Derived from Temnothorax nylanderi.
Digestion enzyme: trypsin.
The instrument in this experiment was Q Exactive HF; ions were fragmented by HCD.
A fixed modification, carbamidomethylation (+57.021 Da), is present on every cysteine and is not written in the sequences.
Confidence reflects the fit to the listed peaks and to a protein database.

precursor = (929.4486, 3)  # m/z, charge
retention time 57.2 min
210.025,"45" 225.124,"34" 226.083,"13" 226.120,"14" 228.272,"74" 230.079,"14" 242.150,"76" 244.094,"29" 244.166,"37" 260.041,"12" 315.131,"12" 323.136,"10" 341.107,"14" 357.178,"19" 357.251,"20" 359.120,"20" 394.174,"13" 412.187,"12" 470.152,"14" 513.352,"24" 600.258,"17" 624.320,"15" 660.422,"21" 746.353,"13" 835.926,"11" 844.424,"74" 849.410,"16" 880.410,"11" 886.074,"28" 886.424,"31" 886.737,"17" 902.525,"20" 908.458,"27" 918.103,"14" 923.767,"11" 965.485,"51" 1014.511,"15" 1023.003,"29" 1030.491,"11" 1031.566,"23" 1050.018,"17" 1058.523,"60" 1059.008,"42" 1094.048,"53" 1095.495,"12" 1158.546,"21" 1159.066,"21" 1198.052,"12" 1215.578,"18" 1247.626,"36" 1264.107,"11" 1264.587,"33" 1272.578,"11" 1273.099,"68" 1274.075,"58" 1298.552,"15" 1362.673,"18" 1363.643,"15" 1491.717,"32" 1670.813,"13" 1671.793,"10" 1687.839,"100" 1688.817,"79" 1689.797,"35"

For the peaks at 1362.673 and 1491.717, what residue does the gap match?
It works out to 129.044, which fits glutamate (E) (residue mass 129.043).

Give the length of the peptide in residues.
24 amino acid residues.

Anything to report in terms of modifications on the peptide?
No, there is none to report.

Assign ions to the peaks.
225.124: b2-NH3
230.079: int(DN)
242.150: b2
244.094: int(QD)
244.166: y2
315.131: int(NEA)
357.178: b3
357.251: y3
359.120: int(DNE)
513.352: y4
600.258: b5
624.320: y10++
660.422: y5
746.353: y12++
844.424: y14++
902.525: y7
908.458: y15++
923.767: p-NH3+++
965.485: y16++
1023.003: y17++
1031.566: y8
1050.018: y18-NH3++
1058.523: y18++
1094.048: y19++
1158.546: y20++
1215.578: y21++
1247.626: y10
1264.107: y22-H2O++
1264.587: y22-NH3++
1273.099: y22++
1362.673: y11
1491.717: y12
1670.813: y14-NH3
1687.839: y14

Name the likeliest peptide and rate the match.
LQDNEAADNKPVEDSEENQFRLPK
Certainty: high, 99%